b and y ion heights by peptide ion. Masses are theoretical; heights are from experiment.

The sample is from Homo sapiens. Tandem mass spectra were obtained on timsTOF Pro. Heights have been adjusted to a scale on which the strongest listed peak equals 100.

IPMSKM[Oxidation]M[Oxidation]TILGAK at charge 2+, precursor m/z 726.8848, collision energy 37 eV
1. 275.171|88 "y3"
2. 388.255|100 "y4"
3. 704.347|38 "b6"
4. 952.430|92 "b8"
5. 1024.553|58 "y9"
6. 1065.514|66 "b9"
7. 1178.598|51 "b10"
8. 1306.657|14 "b12"
9. 1339.678|57 "y12"

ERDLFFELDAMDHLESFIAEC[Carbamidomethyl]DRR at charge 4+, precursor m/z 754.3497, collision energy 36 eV
1. 331.220|41 "y2"
2. 401.178|76 "b3"
3. 403.682|56 "y6²⁺"
4. 460.224|69 "y7²⁺"
5. 514.262|96 "b4"
6. 533.759|81 "y8²⁺"
7. 577.275|57 "y9²⁺"
8. 583.280|79 "b9²⁺"
9. 641.796|84 "y10²⁺"
10. 661.330|79 "b5"
11. 698.338|78 "y11²⁺"
12. 735.320|31 "y5"
13. 741.832|40 "b12²⁺"
14. 766.867|35 "y12²⁺"
15. 808.399|37 "b6"
16. 810.362|63 "b13²⁺"
17. 824.381|31 "y13²⁺"
18. 866.904|71 "b14²⁺"
19. 889.901|34 "y14²⁺"
20. 925.420|15 "y15²⁺"
21. 937.441|68 "b7"
22. 974.941|16 "b16²⁺"
23. 982.933|71 "y16²⁺"
24. 1039.475|60 "y17²⁺"
25. 1048.475|15 "b17²⁺"
26. 1050.526|75 "b8"
27. 1066.510|100 "y8"
28. 1103.996|78 "y18²⁺"
29. 1105.017|32 "b18²⁺"
30. 1140.536|40 "b19²⁺"
31. 1153.542|47 "y9"
32. 1165.552|78 "b9"
33. 1307.607|47 "y21²⁺"
34. 1395.669|16 "y11"
35. 1482.657|38 "b12"

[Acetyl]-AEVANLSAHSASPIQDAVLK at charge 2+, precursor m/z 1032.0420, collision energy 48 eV
1. 260.197|33 "y2"
2. 359.265|97 "y3"
3. 413.203|70 "b4"
4. 1022.490|100 "b10"
5. 1704.819|16 "b17"

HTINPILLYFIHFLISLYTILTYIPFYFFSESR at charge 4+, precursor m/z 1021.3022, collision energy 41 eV
1. 239.114|68 "b2"
2. 451.777|51 "b8²⁺"
3. 590.277|49 "y9²⁺"
4. 731.914|13 "b12²⁺"
5. 772.362|76 "y6"
6. 861.990|33 "b14²⁺"
7. 918.532|75 "b15²⁺"
8. 935.426|78 "y7"
9. 962.048|32 "b16²⁺"
10. 1018.590|16 "b17²⁺"
11. 1100.122|32 "b18²⁺"
12. 1150.646|13 "b19²⁺"
13. 1179.547|100 "y9"
14. 1207.188|59 "b20²⁺"
15. 1292.631|29 "y10"

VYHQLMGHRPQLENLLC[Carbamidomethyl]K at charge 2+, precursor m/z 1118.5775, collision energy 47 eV
1. 400.198|53 "b3"
2. 528.257|51 "b4"
3. 533.312|49 "y4"
4. 641.341|71 "b5"
5. 647.354|22 "y5"
6. 1122.562|22 "b9"
7. 1595.814|100 "y13"

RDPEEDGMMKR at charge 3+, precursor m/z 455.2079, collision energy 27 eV
1. 272.135|32 "b2"
2. 303.214|29 "y2"
3. 311.662|18 "y5²⁺"
4. 369.175|24 "y6²⁺"
5. 369.188|33 "b3"
6. 433.697|37 "y7²⁺"
7. 434.254|37 "y3"
8. 498.218|18 "y8²⁺"
9. 498.231|100 "b4"
10. 565.295|28 "y4"
11. 622.316|86 "y5"
12. 627.273|20 "b5"
13. 737.343|13 "y6"
14. 742.300|19 "b6"
15. 799.322|24 "b7"
16. 866.386|25 "y7"

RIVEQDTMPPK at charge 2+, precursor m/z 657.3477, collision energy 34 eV
1. 244.166|100 "y2"
2. 341.218|88 "y3"
3. 498.303|67 "b4"
4. 626.362|29 "b5"
5. 688.333|25 "y6"
6. 741.389|19 "b6"
7. 842.437|23 "b7"
8. 945.435|39 "y8"
9. 973.477|46 "b8"

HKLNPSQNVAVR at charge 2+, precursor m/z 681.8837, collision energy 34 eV
1. 266.161|74 "b2"
2. 379.245|79 "b3"
3. 493.288|65 "b4"
4. 805.432|41 "b7"
5. 870.479|100 "y8"
6. 984.522|81 "y9"
7. 1097.606|38 "y10"
8. 1225.701|68 "y11"

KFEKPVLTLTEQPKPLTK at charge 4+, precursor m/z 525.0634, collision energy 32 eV
1. 248.160|20 "y2"
2. 276.171|18 "b2"
3. 342.226|41 "y6²⁺"
4. 361.245|22 "y3"
5. 405.213|22 "b3"
6. 458.297|100 "y4"
7. 521.301|24 "y9²⁺"
8. 533.308|32 "b4"
9. 577.843|31 "y10²⁺"
10. 586.392|26 "y5"
11. 628.366|12 "y11²⁺"
12. 630.361|10 "b5"
13. 683.445|53 "y6"
14. 684.909|22 "y12²⁺"
15. 729.429|11 "b6"
16. 811.504|11 "y7"
17. 842.513|9 "b7"
18. 925.543|27 "b16²⁺"
19. 1041.594|5 "y9"